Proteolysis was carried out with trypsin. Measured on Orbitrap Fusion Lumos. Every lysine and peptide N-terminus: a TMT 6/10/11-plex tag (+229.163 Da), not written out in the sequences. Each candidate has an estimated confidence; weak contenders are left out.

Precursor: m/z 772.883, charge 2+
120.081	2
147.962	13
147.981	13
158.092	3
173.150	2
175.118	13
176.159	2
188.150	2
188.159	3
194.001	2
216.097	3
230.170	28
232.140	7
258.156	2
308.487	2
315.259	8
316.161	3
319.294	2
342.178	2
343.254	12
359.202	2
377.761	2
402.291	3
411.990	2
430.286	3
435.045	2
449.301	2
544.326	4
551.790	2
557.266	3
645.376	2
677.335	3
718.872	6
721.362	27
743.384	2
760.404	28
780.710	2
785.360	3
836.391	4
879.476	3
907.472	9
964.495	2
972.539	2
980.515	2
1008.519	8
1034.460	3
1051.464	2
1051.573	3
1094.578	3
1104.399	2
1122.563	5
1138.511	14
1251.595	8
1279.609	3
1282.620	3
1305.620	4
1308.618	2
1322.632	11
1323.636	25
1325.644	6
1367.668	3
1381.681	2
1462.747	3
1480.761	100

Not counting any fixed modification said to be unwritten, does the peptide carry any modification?
Yes, report oxidation on M10.

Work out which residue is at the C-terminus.
The residue is arginine (R).

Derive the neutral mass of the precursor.
The calculation (m/z − 1.00728) × 2 returns 1543.751 Da.

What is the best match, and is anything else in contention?
* LSNTDFTNTM[Oxidation]R [high]

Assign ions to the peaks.
120.081 (imm F) | 158.092 (y1-NH3) | 175.118 (y1) | 230.170 (tag ion) | 258.156 (y2-CH4SO) | 315.259 (a1) | 343.254 (b1) | 359.202 (y3-CH4SO) | 402.291 (a2) | 430.286 (b2) | 544.326 (b3) | 645.376 (b4) | 721.362 (y6-CH4SO) | 743.384 (b5-NH3) | 760.404 (b5) | 785.360 (y6) | 836.391 (y7-CH4SO) | 879.476 (a6) | 907.472 (b6) | 1008.519 (b7) | 1122.563 (b8) | 1138.511 (y10-CH4SO)

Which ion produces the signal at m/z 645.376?
The ion observed at m/z 645.376 is b4. It represents the first 4 residues (LSNT), charge 1+.

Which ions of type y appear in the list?
y1 and y6.

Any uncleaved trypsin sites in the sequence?
No missed sites.

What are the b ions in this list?
b1, b2, b3, b4, b5, b6, b7 and b8.